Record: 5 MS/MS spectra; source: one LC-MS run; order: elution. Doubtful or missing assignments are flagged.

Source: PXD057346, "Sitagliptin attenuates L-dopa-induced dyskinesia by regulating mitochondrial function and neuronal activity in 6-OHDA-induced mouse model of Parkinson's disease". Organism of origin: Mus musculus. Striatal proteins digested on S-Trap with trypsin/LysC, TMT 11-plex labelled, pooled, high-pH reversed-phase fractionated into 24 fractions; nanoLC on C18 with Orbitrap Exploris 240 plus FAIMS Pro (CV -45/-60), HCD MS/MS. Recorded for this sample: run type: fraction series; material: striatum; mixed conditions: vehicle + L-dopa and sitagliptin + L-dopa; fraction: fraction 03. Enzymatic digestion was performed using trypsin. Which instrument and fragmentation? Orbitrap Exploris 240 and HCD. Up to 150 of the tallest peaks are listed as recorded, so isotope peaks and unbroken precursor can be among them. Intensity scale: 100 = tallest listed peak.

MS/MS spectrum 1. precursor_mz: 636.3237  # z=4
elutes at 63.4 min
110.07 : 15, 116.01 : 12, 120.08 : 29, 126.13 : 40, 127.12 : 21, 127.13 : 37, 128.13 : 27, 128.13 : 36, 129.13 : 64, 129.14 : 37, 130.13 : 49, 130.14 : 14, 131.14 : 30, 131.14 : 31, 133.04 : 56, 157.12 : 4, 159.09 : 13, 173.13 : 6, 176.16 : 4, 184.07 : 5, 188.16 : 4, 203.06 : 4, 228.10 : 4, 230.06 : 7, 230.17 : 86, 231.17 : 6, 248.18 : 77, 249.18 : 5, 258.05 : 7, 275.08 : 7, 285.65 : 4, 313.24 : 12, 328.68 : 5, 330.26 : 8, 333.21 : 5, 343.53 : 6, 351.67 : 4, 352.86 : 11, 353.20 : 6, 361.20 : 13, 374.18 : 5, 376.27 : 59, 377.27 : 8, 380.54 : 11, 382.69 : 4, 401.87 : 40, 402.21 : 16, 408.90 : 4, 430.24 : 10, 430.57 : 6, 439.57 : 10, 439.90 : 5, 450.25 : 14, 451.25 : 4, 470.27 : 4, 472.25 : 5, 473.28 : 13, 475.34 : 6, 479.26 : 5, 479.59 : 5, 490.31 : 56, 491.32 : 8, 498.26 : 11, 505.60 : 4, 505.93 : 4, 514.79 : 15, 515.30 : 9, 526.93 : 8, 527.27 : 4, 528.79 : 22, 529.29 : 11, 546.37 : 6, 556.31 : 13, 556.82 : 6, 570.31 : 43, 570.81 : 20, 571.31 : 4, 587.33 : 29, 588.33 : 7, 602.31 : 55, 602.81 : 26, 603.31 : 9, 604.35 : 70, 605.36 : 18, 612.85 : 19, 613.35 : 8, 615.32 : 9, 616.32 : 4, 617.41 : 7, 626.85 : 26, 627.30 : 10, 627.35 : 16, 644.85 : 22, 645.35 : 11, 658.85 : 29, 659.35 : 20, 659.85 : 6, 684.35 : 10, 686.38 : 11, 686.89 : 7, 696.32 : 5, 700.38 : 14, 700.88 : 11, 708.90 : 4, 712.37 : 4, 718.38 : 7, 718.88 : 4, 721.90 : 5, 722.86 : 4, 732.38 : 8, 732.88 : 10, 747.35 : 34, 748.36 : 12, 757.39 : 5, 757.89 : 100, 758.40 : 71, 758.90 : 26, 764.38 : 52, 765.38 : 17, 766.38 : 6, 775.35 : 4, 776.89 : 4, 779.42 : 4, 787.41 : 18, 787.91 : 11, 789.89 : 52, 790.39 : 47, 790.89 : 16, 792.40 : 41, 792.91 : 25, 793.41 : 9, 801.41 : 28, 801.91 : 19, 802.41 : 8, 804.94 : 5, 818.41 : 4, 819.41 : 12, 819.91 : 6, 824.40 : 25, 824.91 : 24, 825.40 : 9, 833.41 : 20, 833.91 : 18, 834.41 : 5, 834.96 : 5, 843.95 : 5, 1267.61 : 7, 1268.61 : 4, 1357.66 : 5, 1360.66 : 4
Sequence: (+229.16)-MHESMK(+229.16)LFDSIC(+57.02)NNK(+229.16) as its M+1 isotope
How sure: probable
Other possibilities: nothing close
Ions assigned:
110.07  Imm-H
120.08  Imm-F
126.13  reporter ion
127.12  reporter ion
127.13  reporter ion
128.13  reporter ion
128.13  reporter ion
129.13  reporter ion
129.14  reporter ion
130.13  reporter ion
130.14  reporter ion
131.14  reporter ion
131.14  reporter ion
133.04  Imm-C(cam)
230.17  tag ion
231.17  tag ion 13C
333.21  a(1)
361.20  b(1)
374.18  y(4)-NH3++
376.27  y(1)
377.27  y(1) 13C
382.69  y(4)++
470.27  a(2)
473.28  y(2)-NH3
490.31  y(2)
491.32  y(2) 13C
498.26  b(2)
587.33  y(3)-NH3
588.33  y(3)-NH3 13C
604.35  y(3)
605.36  y(3) 13C
627.30  b(3)
696.32  b(4)-H2O
747.35  y(4)-NH3
748.36  y(4)-NH3 13C
764.38  y(4)
765.38  y(4) 13C
824.40  b(10)-NH3++
824.91  b(10)-NH3++ 13C
825.40  b(10)-NH3++ 13C2

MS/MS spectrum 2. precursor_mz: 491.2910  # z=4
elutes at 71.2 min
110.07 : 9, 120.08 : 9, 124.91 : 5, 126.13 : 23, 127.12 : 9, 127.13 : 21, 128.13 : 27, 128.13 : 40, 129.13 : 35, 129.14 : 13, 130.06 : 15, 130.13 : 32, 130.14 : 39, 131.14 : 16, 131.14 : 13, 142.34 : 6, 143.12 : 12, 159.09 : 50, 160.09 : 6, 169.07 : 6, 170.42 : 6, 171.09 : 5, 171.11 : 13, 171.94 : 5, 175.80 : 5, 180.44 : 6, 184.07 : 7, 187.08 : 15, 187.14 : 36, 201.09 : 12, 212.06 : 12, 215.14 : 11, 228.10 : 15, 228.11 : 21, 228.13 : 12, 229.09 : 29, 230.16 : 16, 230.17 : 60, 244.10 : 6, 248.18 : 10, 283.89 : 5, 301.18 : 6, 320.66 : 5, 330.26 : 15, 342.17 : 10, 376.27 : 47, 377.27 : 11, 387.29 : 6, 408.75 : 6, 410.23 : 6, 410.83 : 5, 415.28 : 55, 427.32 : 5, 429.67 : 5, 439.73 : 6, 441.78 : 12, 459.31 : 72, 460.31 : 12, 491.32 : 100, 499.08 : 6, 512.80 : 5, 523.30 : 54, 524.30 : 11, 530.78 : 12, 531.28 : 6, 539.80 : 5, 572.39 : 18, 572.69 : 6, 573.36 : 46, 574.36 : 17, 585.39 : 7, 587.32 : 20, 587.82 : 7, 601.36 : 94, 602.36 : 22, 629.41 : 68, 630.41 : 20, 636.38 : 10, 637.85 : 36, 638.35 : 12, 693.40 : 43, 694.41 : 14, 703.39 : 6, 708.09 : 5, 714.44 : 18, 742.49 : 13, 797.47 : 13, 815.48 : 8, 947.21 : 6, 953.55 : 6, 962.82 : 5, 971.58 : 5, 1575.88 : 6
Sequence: K(+229.16)GWLTINNIGIM(+15.99)K(+229.16)
How sure: probable
Other possibilities: nothing close
Ions assigned:
126.13  reporter ion
127.12  reporter ion
127.13  reporter ion
128.13  reporter ion
128.13  reporter ion
129.13  reporter ion
129.14  reporter ion
130.13  reporter ion
130.14  reporter ion
131.14  reporter ion
131.14  reporter ion
159.09  Imm-W
160.09  Imm-W 13C
230.17  tag ion
301.18  b(3)++
330.26  a(1)
342.17  internal-INN
376.27  y(1)
377.27  y(1) 13C
387.29  a(2)
415.28  b(2)
459.31  y(2)-CH4SO
460.31  y(2)-CH4SO 13C
512.80  b(7)-H2O++
523.30  y(2)
524.30  y(2) 13C
572.39  y(3)-CH4SO
573.36  a(3)
574.36  a(3) 13C
601.36  b(3)
602.36  b(3) 13C
629.41  y(4)-CH4SO
630.41  y(4)-CH4SO 13C
636.38  y(3)
693.40  y(4)
694.41  y(4) 13C
714.44  b(4)
742.49  y(5)-CH4SO
797.47  b(5)-H2O
815.48  b(5)

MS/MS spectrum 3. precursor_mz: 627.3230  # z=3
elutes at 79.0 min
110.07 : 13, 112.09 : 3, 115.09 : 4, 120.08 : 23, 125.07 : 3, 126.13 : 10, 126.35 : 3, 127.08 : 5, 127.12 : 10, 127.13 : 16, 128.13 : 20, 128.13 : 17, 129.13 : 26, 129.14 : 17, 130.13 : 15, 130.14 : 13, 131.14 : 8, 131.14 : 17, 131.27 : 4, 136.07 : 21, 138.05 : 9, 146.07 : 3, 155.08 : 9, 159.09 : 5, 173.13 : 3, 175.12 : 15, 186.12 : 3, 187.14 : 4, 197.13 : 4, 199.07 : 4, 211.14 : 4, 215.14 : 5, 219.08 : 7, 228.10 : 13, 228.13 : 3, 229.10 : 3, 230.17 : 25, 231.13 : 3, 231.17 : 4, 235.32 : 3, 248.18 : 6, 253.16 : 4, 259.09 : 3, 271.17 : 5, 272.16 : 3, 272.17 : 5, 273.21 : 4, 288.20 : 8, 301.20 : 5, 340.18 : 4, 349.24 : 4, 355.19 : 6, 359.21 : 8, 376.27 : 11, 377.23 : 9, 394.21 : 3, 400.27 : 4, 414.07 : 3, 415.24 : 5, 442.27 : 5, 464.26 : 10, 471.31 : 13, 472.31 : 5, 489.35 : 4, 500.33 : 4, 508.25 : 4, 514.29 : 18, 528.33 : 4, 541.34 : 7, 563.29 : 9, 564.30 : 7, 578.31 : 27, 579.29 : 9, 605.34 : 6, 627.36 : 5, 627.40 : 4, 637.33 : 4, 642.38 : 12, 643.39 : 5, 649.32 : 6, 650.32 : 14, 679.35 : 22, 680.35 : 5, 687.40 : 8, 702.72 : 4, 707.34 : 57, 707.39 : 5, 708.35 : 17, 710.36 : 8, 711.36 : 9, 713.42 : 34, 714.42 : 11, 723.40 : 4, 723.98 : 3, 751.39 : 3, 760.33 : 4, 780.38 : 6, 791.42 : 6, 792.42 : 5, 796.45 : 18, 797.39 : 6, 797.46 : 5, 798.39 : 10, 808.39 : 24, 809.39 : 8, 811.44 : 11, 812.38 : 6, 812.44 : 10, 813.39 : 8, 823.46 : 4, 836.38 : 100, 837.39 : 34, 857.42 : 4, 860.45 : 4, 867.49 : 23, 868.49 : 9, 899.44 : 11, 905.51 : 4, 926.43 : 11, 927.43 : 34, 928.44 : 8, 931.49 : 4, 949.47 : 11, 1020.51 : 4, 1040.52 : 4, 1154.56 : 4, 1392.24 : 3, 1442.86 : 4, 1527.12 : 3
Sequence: (+229.16)-FSNEEIAM(+15.99)ATVT(-18.01)ALR
How sure: favoured
Other possibilities: (+229.16)-FSNEEIAM(+15.99)AT(-18.01)VTALR [outside chance]
Ions assigned (first sequence):
112.09  Imm-R-NH3
120.08  Imm-F
126.13  reporter ion
127.12  reporter ion
127.13  reporter ion
128.13  reporter ion
128.13  reporter ion
129.13  reporter ion
129.14  reporter ion
130.13  reporter ion
130.14  reporter ion
131.14  reporter ion
131.14  reporter ion
175.12  y(1)
230.17  tag ion
231.17  tag ion 13C
271.17  y(5)++
272.16  internal-ATV
288.20  y(2)
349.24  a(1)
355.19  internal-ATVT(-18.01)
377.23  b(1)
442.27  y(4)
464.26  b(2)
541.34  y(5)
578.31  b(3)
642.38  y(6)
643.39  y(6) 13C
679.35  a(4)
680.35  a(4) 13C
707.34  b(4)
708.35  b(4) 13C
713.42  y(7)
714.42  y(7) 13C
796.45  y(8)-CH4SO
797.46  y(8)-CH4SO 13C
808.39  a(5)
809.39  a(5) 13C
836.38  b(5)
837.39  b(5) 13C
860.45  y(8)
867.49  y(9)-CH4SO
868.49  y(9)-CH4SO 13C
931.49  y(9)
949.47  b(6)
1020.51  b(7)

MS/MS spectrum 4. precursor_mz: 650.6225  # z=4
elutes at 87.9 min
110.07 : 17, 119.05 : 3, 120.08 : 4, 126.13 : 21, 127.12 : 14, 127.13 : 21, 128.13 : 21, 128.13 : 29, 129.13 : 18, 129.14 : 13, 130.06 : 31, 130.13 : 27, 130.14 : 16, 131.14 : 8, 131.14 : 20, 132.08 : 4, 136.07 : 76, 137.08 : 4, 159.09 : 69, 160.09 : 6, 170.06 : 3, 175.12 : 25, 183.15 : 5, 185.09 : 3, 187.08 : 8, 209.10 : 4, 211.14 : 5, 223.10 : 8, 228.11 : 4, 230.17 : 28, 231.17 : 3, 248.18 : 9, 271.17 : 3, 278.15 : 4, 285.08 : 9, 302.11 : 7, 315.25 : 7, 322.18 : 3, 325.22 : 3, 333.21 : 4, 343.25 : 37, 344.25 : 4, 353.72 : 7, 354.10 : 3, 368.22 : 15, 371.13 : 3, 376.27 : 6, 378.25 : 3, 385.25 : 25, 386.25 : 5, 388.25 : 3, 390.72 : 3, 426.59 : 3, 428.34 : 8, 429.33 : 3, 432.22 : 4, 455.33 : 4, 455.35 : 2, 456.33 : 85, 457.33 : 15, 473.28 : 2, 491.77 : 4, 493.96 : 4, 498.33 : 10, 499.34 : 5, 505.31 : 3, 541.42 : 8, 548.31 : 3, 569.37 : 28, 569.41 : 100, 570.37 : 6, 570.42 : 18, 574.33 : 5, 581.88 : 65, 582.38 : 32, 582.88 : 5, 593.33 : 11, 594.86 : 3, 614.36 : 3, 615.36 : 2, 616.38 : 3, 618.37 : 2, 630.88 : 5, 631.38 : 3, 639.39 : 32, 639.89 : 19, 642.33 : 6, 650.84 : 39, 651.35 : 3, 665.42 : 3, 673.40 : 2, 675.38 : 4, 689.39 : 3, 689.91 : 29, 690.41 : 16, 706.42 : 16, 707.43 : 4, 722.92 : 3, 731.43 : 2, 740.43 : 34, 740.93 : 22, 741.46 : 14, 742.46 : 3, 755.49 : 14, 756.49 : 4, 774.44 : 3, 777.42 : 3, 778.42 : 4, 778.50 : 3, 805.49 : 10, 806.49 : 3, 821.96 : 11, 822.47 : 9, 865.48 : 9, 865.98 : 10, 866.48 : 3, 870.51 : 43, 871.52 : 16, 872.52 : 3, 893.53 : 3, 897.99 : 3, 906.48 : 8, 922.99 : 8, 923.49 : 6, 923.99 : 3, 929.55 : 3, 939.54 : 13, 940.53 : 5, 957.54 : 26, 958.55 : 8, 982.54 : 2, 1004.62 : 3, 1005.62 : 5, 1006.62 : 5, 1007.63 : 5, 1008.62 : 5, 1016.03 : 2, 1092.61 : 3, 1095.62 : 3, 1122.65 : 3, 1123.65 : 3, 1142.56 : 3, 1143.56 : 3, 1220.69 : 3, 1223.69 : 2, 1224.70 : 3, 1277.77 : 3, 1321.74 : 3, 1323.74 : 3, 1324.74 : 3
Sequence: (+229.16)-LIIWDSYTTN(+0.98)K(+229.16)VHAIPLR
How sure: secure
Other possibilities: nothing close
Ions assigned:
110.07  Imm-H
126.13  reporter ion
127.12  reporter ion
127.13  reporter ion
128.13  reporter ion
128.13  reporter ion
129.13  reporter ion
129.14  reporter ion
130.13  reporter ion
130.14  reporter ion
131.14  reporter ion
131.14  reporter ion
136.07  Imm-Y
137.08  Imm-Y 13C
159.09  Imm-W
160.09  Imm-W 13C
175.12  y(1)
183.15  internal-IP-CO
209.10  internal-HA
211.14  internal-IP
230.17  tag ion
231.17  tag ion 13C
271.17  y(2)-NH3
302.11  internal-WD
315.25  a(1)
322.18  internal-HAI
343.25  b(1)
344.25  b(1) 13C
353.72  y(6)++
368.22  y(3)-NH3
385.25  y(3)
386.25  y(3) 13C
388.25  y(8)+++
426.59  y(9)+++
428.34  a(2)
456.33  b(2)
457.33  b(2) 13C
473.28  internal-N(+0.98)K(+229.16)
493.96  y(11)+++
498.33  y(4)
499.34  y(4) 13C
541.42  a(3)
548.31  y(12)+++
569.37  y(5)
569.41  b(3)
570.37  y(5) 13C
570.42  b(3) 13C
574.33  internal-TN(+0.98)K(+229.16)
581.88  y(8)++
582.38  y(8)++ 13C
582.88  y(8)++ 13C2
630.88  y(9)-NH3++
631.38  y(9)-NH3++ 13C
639.39  y(9)++
639.89  y(9)++ 13C
665.42  internal-K(+229.16)VHA
673.40  internal-TN(+0.98)K(+229.16)V
675.38  internal-TTN(+0.98)K(+229.16)
689.39  y(6)-NH3
689.91  y(10)++
690.41  y(10)++ 13C
706.42  y(6)
707.43  y(6) 13C
731.43  y(11)-H2O++
740.43  y(11)++
740.93  y(11)++ 13C
755.49  b(4)
756.49  b(4) 13C
805.49  y(7)
806.49  y(7) 13C
821.96  y(12)++
822.47  y(12)++ 13C
865.48  y(13)++
865.98  y(13)++ 13C
866.48  y(13)++ 13C2
870.51  b(5)
871.52  b(5) 13C
872.52  b(5) 13C2
897.99  b(11)++
922.99  y(14)++
923.49  y(14)++ 13C
923.99  y(14)++ 13C2
929.55  a(6)
939.54  b(6)-H2O
940.53  b(6)-H2O 13C
957.54  b(6)
958.55  b(6) 13C
1016.03  y(15)++
1277.77  y(9)

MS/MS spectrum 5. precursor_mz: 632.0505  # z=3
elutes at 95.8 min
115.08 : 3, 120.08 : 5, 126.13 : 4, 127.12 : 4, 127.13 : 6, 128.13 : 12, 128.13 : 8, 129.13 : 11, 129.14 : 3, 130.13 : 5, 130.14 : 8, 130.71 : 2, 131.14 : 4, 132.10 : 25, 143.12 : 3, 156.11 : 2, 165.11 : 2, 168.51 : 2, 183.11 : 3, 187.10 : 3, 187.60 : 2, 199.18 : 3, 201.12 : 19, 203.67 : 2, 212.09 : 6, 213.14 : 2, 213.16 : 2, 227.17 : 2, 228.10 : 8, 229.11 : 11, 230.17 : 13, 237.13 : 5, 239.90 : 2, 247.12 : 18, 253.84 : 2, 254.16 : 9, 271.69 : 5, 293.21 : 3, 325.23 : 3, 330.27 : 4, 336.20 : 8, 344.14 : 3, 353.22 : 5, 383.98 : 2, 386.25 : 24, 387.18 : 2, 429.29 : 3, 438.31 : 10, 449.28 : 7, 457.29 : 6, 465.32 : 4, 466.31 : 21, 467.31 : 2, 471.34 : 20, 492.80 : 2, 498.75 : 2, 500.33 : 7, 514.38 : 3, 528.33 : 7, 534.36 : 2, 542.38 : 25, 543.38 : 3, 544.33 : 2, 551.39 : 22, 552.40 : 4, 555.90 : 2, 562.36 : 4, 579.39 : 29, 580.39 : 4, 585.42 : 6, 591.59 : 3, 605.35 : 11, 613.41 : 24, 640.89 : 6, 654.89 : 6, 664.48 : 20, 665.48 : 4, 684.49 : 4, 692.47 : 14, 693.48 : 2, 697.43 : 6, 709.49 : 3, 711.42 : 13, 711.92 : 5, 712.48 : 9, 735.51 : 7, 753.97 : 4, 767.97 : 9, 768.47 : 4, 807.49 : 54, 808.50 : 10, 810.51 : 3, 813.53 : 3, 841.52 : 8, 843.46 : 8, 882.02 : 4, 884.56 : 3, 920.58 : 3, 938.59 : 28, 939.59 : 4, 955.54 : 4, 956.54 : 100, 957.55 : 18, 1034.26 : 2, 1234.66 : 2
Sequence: IK(+229.16)AAVEDPRVLLLDL
How sure: secure
Other possibilities: nothing close
Ions assigned:
126.13  reporter ion
127.12  reporter ion
127.13  reporter ion
128.13  reporter ion
128.13  reporter ion
129.13  reporter ion
129.14  reporter ion
130.13  reporter ion
130.14  reporter ion
131.14  reporter ion
132.10  y(1)
213.16  internal-VL
227.17  b(2)-H2O++
229.11  y(2)-H2O
230.17  tag ion
247.12  y(2)
254.16  internal-PR
271.69  b(3)++
344.14  internal-VED
353.22  internal-PRV
429.29  internal-K(+229.16)A
466.31  internal-PRVL
467.31  internal-PRVL 13C
471.34  b(2)
500.33  internal-K(+229.16)AA
514.38  a(3)
542.38  b(3)
543.38  b(3) 13C
579.39  internal-PRVLL
580.39  internal-PRVLL 13C
585.42  a(4)
605.35  b(9)++
613.41  b(4)
654.89  b(10)++
684.49  a(5)
692.47  internal-PRVLLL
693.48  internal-PRVLLL 13C
711.42  b(11)++
711.92  b(11)++ 13C
712.48  b(5)
767.97  b(12)++
768.47  b(12)++ 13C
813.53  a(6)
841.52  b(6)
882.02  b(14)++
920.58  y(8)-H2O
938.59  y(8)
939.59  y(8) 13C
956.54  b(7)
957.55  b(7) 13C